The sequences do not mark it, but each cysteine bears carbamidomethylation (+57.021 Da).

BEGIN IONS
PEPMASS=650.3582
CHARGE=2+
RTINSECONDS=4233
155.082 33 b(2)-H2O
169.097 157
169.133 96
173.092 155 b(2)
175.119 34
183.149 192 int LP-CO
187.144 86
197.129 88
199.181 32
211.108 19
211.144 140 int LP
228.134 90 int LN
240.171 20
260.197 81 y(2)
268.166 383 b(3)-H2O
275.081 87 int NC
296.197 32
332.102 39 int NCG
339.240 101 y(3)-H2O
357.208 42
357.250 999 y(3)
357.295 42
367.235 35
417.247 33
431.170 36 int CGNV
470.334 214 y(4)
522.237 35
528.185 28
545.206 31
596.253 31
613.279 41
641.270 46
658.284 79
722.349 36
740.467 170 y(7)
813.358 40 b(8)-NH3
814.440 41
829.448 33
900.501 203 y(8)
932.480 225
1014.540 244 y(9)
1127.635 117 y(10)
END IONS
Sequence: ATLNCGNVLPLK, 99%
Molecular formula: C56H98N16O17S
Precursor error: +0.1 ppm
Share of listed intensity explained: 71%
Bonds covered: 7 of 11
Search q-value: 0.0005
Protein match: RL8, ribosomal protein 8 (RL8, B8CCN2)
Location: 94-105

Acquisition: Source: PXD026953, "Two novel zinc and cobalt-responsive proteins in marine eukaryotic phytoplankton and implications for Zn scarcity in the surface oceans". Recorded for this sample: organism: Thalassiosira pseudonana; strain: CCMP1335; material: whole cells; treatment: cobalt added (no zinc); time: log phase; medium: EDTA-buffered trace metal seawater medium. The digestion used trypsin. Instrument used: Q Exactive.